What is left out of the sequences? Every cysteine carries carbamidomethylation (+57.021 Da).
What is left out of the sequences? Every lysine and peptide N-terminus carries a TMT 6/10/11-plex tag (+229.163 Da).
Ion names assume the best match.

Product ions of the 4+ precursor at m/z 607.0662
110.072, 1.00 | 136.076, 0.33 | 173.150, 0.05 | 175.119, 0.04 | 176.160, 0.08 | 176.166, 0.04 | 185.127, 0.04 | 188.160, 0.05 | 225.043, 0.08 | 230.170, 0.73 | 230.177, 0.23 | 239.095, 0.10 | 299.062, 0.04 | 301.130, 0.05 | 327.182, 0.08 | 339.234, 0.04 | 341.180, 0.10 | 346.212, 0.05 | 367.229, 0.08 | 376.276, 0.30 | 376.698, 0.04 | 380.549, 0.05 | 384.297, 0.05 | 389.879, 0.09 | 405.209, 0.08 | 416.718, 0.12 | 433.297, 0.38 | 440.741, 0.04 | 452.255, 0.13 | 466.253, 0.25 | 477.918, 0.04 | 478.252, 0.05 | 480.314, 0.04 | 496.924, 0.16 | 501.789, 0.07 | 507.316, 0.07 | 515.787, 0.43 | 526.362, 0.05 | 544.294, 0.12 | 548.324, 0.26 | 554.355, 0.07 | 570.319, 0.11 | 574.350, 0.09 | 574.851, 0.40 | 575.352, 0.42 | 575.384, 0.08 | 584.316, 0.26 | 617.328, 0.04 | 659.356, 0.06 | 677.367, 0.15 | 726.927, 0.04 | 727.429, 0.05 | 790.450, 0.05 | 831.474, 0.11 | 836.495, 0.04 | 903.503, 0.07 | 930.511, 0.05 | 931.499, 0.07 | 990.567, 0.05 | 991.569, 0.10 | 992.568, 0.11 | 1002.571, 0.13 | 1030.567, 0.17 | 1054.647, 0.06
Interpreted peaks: {"y1 +K": 376.276, "y2 +G": 433.297, "y3 +D": 548.324, "y4 +E": 677.367, "y5 +L": 790.450, "b5^2+": 416.718, "b6 +V": 931.499, "b6^2+": 466.253, "b7 +V": 1030.567, "b7^2+": 515.787, "b8^2+ +H": 584.316, "b8^3+": 389.879, "b10^3+ +YT": 477.918, "b11^3+ +G": 496.924, "y4-18": 659.356, "y7-64": 930.511, "a6": 903.503, "a7": 1002.571, "int. HY": 301.130, "immonium H": 110.072, "immonium Y": 136.076, "cleaved tag": 230.170, "b10^3+ iso1": 478.252}
Rank 1: RGQTCVVHYTGM(+15.99)LEDGK, probability 0.99
Modifications: oxidation on M12 | Formula: C97[13C]8H171N27[15N]2O32S2 | Bonds covered: 11 of 16 | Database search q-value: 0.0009 | Protein's organism: Homo sapiens

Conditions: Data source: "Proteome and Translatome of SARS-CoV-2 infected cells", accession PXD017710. The sample derives from Homo sapiens. Sample details: run type: fraction series; material: cells; fraction: 7. Peptides were produced with trypsin as the protease. The mass spectrometer used was Q Exactive HF, with HCD as the fragmentation method.